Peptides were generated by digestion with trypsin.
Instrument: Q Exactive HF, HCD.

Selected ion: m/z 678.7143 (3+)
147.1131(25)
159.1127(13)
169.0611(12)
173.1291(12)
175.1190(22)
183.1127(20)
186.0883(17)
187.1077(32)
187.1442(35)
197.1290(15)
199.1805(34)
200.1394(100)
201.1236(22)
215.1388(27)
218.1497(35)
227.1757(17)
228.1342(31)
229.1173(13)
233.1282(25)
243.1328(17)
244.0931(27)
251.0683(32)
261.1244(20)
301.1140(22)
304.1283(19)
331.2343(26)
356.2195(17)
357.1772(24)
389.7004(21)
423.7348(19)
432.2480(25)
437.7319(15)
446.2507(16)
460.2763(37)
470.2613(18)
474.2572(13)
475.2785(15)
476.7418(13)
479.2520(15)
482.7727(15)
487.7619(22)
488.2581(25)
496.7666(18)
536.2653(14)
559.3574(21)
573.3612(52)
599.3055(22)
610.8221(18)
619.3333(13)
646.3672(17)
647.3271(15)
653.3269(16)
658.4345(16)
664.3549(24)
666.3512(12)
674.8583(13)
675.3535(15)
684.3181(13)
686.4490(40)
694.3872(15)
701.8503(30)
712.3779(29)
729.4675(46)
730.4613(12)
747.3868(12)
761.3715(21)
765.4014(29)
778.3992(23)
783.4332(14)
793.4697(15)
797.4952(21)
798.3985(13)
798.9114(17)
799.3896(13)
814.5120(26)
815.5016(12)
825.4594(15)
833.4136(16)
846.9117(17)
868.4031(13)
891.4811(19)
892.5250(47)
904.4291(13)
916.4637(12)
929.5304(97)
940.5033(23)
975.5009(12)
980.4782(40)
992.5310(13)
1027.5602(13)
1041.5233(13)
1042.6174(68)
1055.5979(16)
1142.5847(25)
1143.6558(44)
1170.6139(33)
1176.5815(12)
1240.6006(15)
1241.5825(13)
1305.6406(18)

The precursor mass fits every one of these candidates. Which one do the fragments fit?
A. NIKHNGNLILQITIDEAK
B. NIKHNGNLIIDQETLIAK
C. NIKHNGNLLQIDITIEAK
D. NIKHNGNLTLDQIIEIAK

It's D: NIKHNGNLTLDQIIEIAK. Matches (b and y ions) = 9 for A, 10 for B, 10 for C and 20 for D.

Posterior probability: 99%
Peak labels:
y1	147.1131
y2	218.1497
y3	331.2343
y4	460.2763
y5	573.3612
y6	686.4490
y7	814.5120
y8	929.5304
y9	1042.6174
y10	1143.6558
b2	228.1342
b6	664.3549
b7	778.3992
b7^2+	389.7004
b8	891.4811
b8^2+	446.2507
b9	992.5310
b9^2+	496.7666
b11^2+	610.8221
b12^2+	674.8583
y2-NH3	201.1236
b4-H2O	475.2785
b6-NH3	647.3271
b7-NH3	761.3715
b8-NH3^2+	437.7319
b9-NH3	975.5009
b9-H2O^2+	487.7619
b9-NH3^2+	488.2581
a2	200.1394
internal IIE	356.2195
internal LDQ	357.1772
internal LDQI	470.2613